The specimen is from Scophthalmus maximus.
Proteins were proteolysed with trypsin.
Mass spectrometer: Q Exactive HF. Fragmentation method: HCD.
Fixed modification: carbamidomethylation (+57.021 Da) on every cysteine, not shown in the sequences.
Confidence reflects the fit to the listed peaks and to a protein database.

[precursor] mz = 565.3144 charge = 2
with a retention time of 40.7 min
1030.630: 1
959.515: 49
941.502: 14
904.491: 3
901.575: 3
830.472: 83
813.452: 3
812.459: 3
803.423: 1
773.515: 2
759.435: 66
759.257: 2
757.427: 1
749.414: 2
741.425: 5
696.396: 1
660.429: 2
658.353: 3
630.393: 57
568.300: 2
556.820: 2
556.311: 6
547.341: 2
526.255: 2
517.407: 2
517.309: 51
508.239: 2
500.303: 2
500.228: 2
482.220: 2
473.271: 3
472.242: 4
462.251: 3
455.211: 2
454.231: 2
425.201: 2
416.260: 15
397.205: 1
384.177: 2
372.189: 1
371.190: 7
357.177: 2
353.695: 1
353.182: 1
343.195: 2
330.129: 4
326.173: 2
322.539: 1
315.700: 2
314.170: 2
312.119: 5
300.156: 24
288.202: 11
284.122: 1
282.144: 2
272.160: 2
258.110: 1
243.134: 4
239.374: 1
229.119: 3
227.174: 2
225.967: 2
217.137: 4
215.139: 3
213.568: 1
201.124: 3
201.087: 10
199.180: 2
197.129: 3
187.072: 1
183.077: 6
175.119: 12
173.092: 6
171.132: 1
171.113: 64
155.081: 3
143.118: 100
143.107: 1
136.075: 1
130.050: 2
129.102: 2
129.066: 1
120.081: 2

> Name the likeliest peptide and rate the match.
GLEAELTQLR (almost certain)

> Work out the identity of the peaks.
a2 = 143.118, b2 = 171.113, internal EA-CO = 173.092, y1 = 175.119, internal EA-H2O = 183.077, internal LT-H2O = 197.129, internal EA = 201.087, internal LT = 215.139, internal LE = 243.134, a3 = 272.160, b3-H2O = 282.144, y2 = 288.202, b3 = 300.156, internal EAE-H2O = 312.119, internal LEA = 314.170, y5 2+ = 315.700, internal EAE = 330.129, a4 = 343.195, b4-H2O = 353.182, b4 = 371.190, y3 = 416.260, internal ELTQ = 472.242, b5-H2O = 482.220, y4 = 517.309, precursor-H2O 2+ = 556.311, y5 = 630.393, y6-H2O = 741.425, y6 = 759.435, y7-H2O = 812.459, y7-NH3 = 813.452, y7 = 830.472, y8-H2O = 941.502, y8 = 959.515

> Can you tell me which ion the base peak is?
Ion a2 is the peak at m/z 143.118: the first 2 residues (GL), charge 1+, minus CO.

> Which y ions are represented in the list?
y1, y2, y3, y4, y5, y6, y7 and y8.

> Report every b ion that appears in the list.
b2, b3 and b4.

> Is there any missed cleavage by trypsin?
No, none.